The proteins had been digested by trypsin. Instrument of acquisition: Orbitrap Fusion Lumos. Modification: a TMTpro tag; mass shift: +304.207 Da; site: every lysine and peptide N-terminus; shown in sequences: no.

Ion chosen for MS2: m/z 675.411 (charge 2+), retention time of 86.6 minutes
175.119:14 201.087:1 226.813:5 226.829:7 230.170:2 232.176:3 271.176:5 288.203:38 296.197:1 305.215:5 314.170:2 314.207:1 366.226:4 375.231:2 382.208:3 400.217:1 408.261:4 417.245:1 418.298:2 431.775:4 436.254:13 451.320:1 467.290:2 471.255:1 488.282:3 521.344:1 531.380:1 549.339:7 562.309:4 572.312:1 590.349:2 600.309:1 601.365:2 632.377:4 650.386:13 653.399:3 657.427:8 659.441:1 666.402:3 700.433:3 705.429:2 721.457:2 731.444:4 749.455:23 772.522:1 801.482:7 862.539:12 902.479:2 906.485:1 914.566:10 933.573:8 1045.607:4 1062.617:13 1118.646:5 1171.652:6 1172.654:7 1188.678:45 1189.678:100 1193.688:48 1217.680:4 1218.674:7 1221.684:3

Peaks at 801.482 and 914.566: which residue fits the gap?
The interval measures 113.084 and matches leucine or isoleucine (L/I), residue mass 113.084.

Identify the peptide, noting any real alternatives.
#1 MLTVIAEIR (prob. 99%)

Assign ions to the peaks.
288.203 → y2
749.455 → b4
175.119 → y1
650.386 → b3
436.254 → b1
1062.617 → b7
862.539 → b5
914.566 → y8
933.573 → b6
549.339 → b2
801.482 → y7
271.176 → y2-NH3
305.215 → cleaved tag
632.377 → b3-H2O
408.261 → a1
731.444 → b4-H2O
488.282 → y4
700.433 → y6
666.402 → parent-H2O^2
721.457 → a4
601.365 → y5
314.170 → internal IAE
471.255 → y4-NH3
521.344 → a2
417.245 → y3
400.217 → y3-NH3
314.207 → internal LTV
296.197 → internal LTV-H2O

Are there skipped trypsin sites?
The peptide contains none.

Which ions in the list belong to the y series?
y1, y2, y3, y4, y5, y6, y7 and y8.

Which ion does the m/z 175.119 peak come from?
The ion observed at m/z 175.119 is y1. It represents the last residue (R), charge 1+.

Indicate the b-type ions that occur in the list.
b1, b2, b3, b4, b5, b6 and b7.